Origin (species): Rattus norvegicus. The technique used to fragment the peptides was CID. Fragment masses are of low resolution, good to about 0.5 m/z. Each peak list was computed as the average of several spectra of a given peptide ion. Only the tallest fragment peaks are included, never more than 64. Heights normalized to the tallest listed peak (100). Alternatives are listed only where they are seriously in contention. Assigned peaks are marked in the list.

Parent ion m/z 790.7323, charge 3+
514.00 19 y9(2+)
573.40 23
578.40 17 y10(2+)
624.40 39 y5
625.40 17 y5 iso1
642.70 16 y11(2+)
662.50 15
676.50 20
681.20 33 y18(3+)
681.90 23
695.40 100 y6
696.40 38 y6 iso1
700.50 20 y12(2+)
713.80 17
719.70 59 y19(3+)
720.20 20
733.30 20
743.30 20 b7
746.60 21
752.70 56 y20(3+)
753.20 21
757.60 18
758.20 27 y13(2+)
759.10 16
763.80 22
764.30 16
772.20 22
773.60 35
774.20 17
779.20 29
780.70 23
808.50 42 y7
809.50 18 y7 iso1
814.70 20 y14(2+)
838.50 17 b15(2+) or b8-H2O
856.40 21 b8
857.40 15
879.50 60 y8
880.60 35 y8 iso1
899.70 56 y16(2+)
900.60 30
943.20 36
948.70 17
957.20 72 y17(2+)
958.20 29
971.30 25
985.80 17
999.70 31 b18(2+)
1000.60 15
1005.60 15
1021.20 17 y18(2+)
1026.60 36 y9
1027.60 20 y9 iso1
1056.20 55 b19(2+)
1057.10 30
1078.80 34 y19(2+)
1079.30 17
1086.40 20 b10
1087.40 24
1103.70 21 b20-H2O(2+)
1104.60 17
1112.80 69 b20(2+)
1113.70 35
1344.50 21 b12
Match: DVDKDGLLDDEEFALANHLIK
Estimated probability: 0.99
Elemental formula: C104H164N26O37; Intensity explained: 62%; Source protein: EH domain-containing protein 1 (Ehd1, Q641Z6); Order not shown by the fragments: G6-L7, N17-H18